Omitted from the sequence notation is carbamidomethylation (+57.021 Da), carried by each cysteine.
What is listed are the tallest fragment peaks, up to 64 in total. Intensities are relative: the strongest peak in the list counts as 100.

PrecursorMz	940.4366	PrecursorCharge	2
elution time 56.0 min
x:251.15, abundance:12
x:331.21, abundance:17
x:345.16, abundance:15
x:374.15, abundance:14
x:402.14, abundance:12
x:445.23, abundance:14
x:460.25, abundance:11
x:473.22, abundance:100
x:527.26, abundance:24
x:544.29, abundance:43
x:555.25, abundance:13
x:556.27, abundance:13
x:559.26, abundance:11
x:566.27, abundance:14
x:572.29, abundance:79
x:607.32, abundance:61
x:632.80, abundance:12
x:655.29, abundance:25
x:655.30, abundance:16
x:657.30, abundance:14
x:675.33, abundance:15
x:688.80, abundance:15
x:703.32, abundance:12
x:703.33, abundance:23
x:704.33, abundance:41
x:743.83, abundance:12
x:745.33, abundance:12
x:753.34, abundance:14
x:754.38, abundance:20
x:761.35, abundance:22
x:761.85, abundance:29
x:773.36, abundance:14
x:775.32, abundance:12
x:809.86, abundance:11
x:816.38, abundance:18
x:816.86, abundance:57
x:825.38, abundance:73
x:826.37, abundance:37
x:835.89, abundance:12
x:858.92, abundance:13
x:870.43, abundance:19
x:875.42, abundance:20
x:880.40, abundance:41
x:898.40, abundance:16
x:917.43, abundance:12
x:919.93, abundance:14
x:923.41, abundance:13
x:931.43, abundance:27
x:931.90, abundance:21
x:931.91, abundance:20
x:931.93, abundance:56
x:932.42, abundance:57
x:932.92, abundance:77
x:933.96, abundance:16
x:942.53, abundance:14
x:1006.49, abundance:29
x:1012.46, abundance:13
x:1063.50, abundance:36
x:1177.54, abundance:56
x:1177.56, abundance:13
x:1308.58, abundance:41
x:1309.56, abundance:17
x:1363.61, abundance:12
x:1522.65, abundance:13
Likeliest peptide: MVQNVMNGHDFFEGVR (prob. 99%)
Modifications: none
Monoisotopic mass: 1878.8505 Da
Precursor mass error: +4.3 ppm
Matched intensity: 57%
Observed mass: 1878.859 Da
Stretches of unproven order: M1-V2, H9-D10, G14-R16
Marked peaks: 331.21 -> y3+, 345.16 -> int NVM, 445.23 -> a4+, 460.25 -> y4+, 473.22 -> b4+, 544.29 -> a5+, 555.25 -> b5-NH3+, 572.29 -> b5+, 607.32 -> y5+, 675.33 -> a6+, 703.33 -> b6+, 704.33 -> y12++, 754.38 -> y6+, 761.35 -> y13++, 761.85 -> y13++ 13C, 775.32 -> b13++, 816.38 -> y14-H2O++, 816.86 -> y14-NH3++, 825.38 -> y14++, 931.43 -> p-H2O++, 931.91 -> p-NH3++, 931.93 -> p-H2O++ 13C, 1006.49 -> y8+, 1063.50 -> y9+, 1177.54 -> y10+, 1308.58 -> y11+

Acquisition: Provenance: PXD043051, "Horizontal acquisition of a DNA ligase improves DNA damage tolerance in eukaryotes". The biological source of the sample is Adineta vaga. Experimental condition: material: whole animal soluble protein extract. Digestion protease: trypsin. For these measurements the instrument was timsTOF Pro.